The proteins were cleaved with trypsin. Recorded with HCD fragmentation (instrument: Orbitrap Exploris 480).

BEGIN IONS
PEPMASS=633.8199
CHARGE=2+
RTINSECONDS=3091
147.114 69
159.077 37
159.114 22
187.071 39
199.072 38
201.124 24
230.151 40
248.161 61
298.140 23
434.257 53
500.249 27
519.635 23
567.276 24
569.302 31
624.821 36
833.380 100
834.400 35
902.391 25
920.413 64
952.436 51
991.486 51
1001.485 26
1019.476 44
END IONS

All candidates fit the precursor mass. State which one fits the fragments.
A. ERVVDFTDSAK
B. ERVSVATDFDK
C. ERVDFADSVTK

Choice C (ERVDFADSVTK).

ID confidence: 0.99
Ion assignments:
| m/z | ion |
|---|---|
| 147.114 | y(1) |
| 159.077 | int AD-CO |
| 187.071 | int AD |
| 201.124 | int VT |
| 230.151 | y(2)-H2O |
| 248.161 | y(2) |
| 434.257 | y(4) |
| 500.249 | b(4) |
| 569.302 | y(10)²⁺ |
| 624.821 | p-H2O²⁺ |
| 833.380 | b(7) |
| 902.391 | b(8)-H2O |
| 920.413 | b(8) |
| 991.486 | a(9) |
| 1001.485 | b(9)-H2O |
| 1019.476 | b(9) |